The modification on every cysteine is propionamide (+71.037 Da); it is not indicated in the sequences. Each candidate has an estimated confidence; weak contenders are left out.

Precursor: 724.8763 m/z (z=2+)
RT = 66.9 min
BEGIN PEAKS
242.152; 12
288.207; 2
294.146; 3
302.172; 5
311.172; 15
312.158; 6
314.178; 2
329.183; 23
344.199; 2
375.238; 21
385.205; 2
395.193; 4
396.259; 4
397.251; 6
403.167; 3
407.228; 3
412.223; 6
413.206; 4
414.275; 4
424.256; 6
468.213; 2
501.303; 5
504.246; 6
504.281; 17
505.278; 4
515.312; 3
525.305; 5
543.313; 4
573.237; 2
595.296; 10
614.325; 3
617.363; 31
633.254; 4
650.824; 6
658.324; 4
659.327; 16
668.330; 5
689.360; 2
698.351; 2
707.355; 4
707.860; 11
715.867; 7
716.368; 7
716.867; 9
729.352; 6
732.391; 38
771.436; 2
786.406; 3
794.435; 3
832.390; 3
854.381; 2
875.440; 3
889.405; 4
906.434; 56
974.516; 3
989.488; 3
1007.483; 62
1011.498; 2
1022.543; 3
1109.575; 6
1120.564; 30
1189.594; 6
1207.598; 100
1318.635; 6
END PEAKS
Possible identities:
1. LQSLTCDLESLR 99%
PTMs: only the fixed ones
Formula: C60H105N17O22S
Bond coverage: 10 of 11
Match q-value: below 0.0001
Marked peaks: y_10 = 1207.598, y_8 = 1007.483, y_7 = 906.434, y_6 = 732.391, y_5 = 617.363, y_9 = 1120.564, b_3 = 329.183, y_3 = 375.238, y_4 = 504.281, y_11-H2O 2+ = 659.327, b_3-H2O = 311.172, b_2 = 242.152, y_10-H2O 2+ = 595.296, prec-NH3 2+ isotope = 716.867, prec-NH3 2+ = 716.368, prec-H2O 2+ = 715.867, y_11-NH3 = 1318.635, b_4-H2O = 424.256, b_3-NH3 = 312.158, y_10-H2O = 1189.594, y_8 2+ = 504.246, b_5-H2O = 525.305, y_11 2+ = 668.330, int SLT = 302.172, b_5 = 543.313, y_7-NH3 = 889.405, y_8-H2O = 989.488, int CDL = 403.167, b_7 = 832.390, y_2 = 288.207

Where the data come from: The specimen is from Homo sapiens. Cleaved with trypsin. Instrument = timsTOF Pro.